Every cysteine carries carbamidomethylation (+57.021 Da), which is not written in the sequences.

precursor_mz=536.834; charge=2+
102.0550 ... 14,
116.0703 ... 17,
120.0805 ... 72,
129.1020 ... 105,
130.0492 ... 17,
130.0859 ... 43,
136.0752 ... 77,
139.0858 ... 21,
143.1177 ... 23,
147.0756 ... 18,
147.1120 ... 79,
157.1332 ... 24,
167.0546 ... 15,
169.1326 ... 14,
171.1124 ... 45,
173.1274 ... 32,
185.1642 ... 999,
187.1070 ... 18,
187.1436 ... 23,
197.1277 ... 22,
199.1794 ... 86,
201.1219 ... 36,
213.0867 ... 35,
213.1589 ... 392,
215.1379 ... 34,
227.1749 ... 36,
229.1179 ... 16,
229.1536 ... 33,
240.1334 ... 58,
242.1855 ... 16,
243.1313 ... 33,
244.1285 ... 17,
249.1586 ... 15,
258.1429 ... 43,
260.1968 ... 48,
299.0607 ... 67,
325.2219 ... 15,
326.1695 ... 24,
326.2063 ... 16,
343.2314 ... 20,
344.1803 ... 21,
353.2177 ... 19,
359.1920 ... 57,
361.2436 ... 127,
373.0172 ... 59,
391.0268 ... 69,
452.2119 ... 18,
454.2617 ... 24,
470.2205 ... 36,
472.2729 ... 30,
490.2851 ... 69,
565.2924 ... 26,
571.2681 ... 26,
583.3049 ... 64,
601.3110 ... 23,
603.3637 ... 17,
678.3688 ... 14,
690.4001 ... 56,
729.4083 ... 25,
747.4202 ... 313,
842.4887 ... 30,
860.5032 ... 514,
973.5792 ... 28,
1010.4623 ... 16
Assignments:
- 102.0550: immonium E
- 129.1020: y1-H2O
- 130.0859: y1-NH3
- 143.1177: int(LG-CO)
- 147.1120: y1
- 171.1124: int(LG)
- 173.1274: int(SL-CO)
- 185.1642: a2
- 187.1436: int(TL-CO)
- 197.1277: int(TL-H2O)
- 199.1794: int(IL-CO)
- 201.1219: int(SL)
- 213.1589: b2
- 215.1379: int(TL)
- 227.1749: int(IL)
- 240.1334: int(LGS-H2O)
- 242.1855: y2-H2O
- 243.1313: int(LE)
- 258.1429: int(LGS)
- 260.1968: y2
- 326.1695: int(LET-H2O)
- 343.2314: y3-H2O
- 344.1803: int(LET)
- 361.2436: y3
- 472.2729: y4-H2O
- 490.2851: y4
- 603.3637: y5
- 690.4001: y6
- 729.4083: y7-H2O
- 747.4202: y7
- 842.4887: y8-H2O
- 860.5032: y8
- 973.5792: y9
Proposed peptides:
* VILGSLETLK: 99%
Mods: none
Formula: C49H89N11O15
Monoisotopic mass: 1071.6540 Da

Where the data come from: Organism of origin: Saccharomycopsis capsularis. The digestion used trypsin. These spectra were measured on Q Exactive. Note that fragments of known charge are reported as if singly charged.